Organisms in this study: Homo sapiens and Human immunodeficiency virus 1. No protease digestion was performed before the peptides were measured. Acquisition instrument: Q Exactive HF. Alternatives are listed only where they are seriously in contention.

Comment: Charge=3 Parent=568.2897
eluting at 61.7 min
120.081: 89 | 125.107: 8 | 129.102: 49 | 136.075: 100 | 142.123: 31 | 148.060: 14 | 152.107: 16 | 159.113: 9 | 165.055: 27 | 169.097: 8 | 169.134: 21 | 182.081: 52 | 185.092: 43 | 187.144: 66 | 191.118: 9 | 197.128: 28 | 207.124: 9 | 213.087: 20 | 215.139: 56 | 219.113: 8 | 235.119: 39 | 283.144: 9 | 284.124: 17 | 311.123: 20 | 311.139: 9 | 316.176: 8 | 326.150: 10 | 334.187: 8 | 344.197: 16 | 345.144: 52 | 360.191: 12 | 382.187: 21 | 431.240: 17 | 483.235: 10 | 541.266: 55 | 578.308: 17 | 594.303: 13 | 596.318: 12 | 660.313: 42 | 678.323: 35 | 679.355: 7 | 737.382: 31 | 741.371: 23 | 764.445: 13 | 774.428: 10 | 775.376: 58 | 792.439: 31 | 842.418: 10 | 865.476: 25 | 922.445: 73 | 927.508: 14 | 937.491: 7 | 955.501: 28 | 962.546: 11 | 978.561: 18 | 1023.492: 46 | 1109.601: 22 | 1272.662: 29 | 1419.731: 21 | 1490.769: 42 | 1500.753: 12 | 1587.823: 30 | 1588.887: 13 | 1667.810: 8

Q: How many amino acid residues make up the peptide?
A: Residue count: 14.

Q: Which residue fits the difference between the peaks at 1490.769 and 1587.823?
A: The step is 97.054; proline (P) has residue mass 97.053 and matches it.

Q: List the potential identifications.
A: DPAFYMLKGKLQYE, secure

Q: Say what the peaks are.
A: 120.081 (immonium F), 136.075 (immonium Y), 148.060 (y_1), 185.092 (a_2), 213.087 (b_2), 284.124 (b_3), 311.123 (y_2), 360.191 (y_6-H2O++), 737.382 (y_6), 865.476 (y_7), 978.561 (y_8), 1023.492 (b_9), 1109.601 (y_9), 1272.662 (y_10), 1419.731 (y_11), 1490.769 (y_12), 1587.823 (y_13)
Another precursor seems to contribute: LTFPHPVYY (2+), giving 182.081 (y_1), 215.139 (b_2), 345.144 (y_2), 541.266 (y_4), 596.318 (b_5), 678.323 (y_5), 775.376 (y_6), 792.439 (b_7), 922.445 (y_7), 955.501 (b_8)